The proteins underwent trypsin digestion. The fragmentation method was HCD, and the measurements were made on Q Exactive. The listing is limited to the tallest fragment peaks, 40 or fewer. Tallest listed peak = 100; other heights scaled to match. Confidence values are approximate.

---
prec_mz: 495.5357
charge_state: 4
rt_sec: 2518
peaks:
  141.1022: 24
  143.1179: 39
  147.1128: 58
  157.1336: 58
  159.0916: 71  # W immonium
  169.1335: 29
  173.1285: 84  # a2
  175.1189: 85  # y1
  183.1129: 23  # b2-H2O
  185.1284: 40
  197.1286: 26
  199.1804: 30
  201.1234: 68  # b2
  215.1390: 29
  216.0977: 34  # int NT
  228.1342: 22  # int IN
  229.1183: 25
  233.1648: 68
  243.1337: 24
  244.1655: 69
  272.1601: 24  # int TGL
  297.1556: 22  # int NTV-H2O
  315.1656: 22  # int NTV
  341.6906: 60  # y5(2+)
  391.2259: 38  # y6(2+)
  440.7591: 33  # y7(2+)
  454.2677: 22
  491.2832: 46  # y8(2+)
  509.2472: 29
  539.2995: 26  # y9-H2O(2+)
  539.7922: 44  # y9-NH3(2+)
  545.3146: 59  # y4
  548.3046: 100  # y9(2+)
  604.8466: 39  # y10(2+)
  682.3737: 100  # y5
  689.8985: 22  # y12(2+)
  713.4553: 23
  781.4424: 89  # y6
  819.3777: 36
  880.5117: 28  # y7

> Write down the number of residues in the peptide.
Peptide length = 17 residues.

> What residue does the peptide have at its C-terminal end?
It is arginine (R).

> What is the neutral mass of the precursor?
1978.114 Da, found by subtracting 1.00728 from the m/z and multiplying the difference by 4.

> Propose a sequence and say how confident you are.
1) LSLWTGLINTVVHNQKR [99%]

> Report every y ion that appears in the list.
y1, y4, y5, y6, y7, y8, y9, y10 and y12.

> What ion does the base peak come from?
The peak at m/z 682.3737 is the ion y5, which here means the last 5 residues (HNQKR), charge 1+.